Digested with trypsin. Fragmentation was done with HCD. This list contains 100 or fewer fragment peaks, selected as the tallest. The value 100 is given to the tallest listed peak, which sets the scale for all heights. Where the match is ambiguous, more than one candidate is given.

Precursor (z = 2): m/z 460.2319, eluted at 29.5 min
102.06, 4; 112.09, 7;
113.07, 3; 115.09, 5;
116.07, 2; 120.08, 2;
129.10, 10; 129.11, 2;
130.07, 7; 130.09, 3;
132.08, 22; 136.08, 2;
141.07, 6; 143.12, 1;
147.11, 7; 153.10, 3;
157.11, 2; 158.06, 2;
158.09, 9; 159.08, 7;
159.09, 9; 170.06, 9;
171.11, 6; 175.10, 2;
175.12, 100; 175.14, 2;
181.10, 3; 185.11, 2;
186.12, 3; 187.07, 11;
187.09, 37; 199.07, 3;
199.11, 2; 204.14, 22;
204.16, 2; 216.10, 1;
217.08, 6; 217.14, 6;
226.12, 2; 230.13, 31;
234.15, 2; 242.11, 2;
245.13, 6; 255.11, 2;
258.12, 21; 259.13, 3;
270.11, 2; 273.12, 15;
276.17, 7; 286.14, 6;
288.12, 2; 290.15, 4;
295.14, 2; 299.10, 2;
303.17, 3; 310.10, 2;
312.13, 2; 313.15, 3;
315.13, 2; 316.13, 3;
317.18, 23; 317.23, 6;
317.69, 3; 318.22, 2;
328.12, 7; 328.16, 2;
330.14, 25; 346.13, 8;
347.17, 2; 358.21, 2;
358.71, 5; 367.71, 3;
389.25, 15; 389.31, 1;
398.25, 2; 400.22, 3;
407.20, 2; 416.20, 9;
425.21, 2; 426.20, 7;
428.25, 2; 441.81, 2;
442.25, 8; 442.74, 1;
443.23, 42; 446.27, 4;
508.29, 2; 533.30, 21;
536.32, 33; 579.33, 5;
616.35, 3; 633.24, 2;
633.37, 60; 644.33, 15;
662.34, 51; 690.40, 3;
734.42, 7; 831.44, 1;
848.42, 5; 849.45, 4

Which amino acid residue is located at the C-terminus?
K = lysine.

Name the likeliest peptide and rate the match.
{"AWESELGK": "99%"}

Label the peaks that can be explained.
- 102.06: imm(E)
- 129.10: y1-H2O
- 130.09: y1-NH3
- 147.11: y1
- 159.09: imm(W)
- 186.12: y2-H2O
- 204.14: y2
- 230.13: a2
- 258.12: b2
- 328.12: internal ESE-H2O
- 346.13: internal ESE
- 416.20: y7-NH3(2+)
- 428.25: y4-H2O
- 446.27: y4
- 533.30: y5
- 644.33: y6-H2O
- 662.34: y6
- 848.42: y7
Likely also present: ADTPFITR [z=2] - y1 175.12, b2 187.07, y2 276.17, b3 288.12, y3 389.25, y4 536.32, y5 633.37, y6 734.42, y7 849.45